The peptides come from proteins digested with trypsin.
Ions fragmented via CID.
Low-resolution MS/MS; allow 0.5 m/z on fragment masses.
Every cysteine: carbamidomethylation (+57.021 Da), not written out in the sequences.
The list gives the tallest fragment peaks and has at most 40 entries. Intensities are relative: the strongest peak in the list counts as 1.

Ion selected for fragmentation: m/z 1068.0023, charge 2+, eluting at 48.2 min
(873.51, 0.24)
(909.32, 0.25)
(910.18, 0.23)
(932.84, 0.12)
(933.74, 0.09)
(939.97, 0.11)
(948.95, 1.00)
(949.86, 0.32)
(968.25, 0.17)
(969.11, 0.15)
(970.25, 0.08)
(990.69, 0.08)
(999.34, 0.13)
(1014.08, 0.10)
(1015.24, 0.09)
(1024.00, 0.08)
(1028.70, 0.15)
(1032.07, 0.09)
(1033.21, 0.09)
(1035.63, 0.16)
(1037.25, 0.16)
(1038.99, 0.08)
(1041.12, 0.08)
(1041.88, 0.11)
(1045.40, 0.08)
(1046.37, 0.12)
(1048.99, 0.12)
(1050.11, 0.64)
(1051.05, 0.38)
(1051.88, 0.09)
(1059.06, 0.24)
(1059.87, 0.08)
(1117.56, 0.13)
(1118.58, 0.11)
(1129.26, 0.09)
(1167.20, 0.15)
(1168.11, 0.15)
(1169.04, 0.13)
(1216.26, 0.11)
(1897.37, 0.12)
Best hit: HTPGTFTNQLQTTFCEPR
How sure: 60%
Runners-up: something else, probability 40%
Explained peaks: 948.95: y16++ | 1059.06: precursor-H2O++